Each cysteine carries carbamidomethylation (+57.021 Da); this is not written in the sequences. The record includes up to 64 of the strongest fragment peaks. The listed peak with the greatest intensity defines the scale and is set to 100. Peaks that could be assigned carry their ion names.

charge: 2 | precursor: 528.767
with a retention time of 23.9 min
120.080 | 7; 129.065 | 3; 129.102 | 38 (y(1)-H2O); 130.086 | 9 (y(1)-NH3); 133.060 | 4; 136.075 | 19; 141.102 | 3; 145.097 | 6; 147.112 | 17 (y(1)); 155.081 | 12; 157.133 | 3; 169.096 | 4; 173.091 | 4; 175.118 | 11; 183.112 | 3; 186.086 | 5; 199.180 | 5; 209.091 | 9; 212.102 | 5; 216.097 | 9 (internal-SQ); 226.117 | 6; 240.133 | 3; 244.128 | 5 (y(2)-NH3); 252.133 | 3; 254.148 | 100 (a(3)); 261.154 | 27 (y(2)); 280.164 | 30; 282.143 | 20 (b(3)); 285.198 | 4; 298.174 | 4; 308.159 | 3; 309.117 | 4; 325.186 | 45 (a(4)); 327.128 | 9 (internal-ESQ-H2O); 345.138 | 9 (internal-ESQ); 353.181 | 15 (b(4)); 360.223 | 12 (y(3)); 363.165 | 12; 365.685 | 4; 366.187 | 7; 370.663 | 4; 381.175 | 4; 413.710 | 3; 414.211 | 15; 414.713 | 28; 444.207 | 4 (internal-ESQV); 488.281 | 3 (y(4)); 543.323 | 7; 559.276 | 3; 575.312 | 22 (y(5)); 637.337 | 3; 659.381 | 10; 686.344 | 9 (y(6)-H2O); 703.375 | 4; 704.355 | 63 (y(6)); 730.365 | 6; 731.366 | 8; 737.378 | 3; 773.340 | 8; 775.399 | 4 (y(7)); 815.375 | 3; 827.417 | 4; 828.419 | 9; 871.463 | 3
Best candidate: AD[Dehydrated]IAESQVNK - 85%
Explained intensity: 58% | Cleavages seen: 7 of 9 | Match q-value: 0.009 | Neutral mass: 1055.519 Da | Residues whose order the peaks leave open: A1-I3

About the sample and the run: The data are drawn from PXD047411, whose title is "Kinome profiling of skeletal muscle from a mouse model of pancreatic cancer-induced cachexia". The origin of the sample is Mus musculus. The study examines how pancreatic cancer-induced cachexia changes the active kinome of skeletal muscle. Mice received orthotopic pancreatic cancer cells or a sham surgery. Quadriceps muscle was collected when tumour-bearing mice showed cachexia and was profiled by kinase inhibitor bead enrichment and LC-MS/MS. Recorded for this sample: strain: C57BL/6J; material: quadriceps muscle; extract: multiplexed kinase inhibitor bead enrichment. Enzyme used for proteolysis: trypsin. Instrument: Q Exactive HF, HCD.